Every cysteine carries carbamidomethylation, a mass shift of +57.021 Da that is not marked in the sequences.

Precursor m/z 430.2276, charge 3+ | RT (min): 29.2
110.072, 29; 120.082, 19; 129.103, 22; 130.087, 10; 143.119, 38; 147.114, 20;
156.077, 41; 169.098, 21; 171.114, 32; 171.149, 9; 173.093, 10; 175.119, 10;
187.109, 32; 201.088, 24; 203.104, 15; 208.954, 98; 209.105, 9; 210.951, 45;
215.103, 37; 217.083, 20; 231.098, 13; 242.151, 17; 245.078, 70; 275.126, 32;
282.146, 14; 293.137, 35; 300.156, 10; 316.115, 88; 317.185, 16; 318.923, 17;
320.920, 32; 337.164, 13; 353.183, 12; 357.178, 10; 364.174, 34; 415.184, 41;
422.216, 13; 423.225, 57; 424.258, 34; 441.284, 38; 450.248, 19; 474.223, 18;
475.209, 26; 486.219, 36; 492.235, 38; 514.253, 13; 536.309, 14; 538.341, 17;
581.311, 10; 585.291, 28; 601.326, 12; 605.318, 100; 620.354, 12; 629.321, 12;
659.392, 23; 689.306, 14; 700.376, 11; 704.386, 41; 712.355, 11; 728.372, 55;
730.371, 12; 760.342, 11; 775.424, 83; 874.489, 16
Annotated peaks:
* 156.077 = y1 +H
* 293.137 = y2 +H
* 364.174 = y3 +A
* 492.235 = y4 +Q
* 605.318 = y5 +L
* 704.386 = y6 +V
* 775.424 = y7 +A
* 874.489 = y8 +V
* 215.103 = b2 +VD
* 415.184 = b4 +EA
* 514.253 = b5 +V
* 585.291 = b6 +A
* 275.126 = y2-H2O
* 474.223 = y4-H2O
* 475.209 = y4-NH3
* 187.109 = a2
* 242.151 = int(AVA)
* 282.146 = int(EAV-H2O)
* 300.156 = int(EAV)
* 316.115 = int(DEA)
* 337.164 = int(QAH)
* 450.248 = int(LQAH)
* 110.072 = imm(H)
Putative peptide: VDEAVAVLQAHH 0.99
Mods: none
Chemical formula: C56H89N17O18
Monoisotopic mass: 1287.6571 Da
Explained intensity: 45%
Bonds covered: 9 of 11
Precursor neutral mass: 1287.661 Da
Residues the ladder does not order: V1-D2, E3-A4

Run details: Sampled organism(s): Homo sapiens. The method of fragmentation was HCD.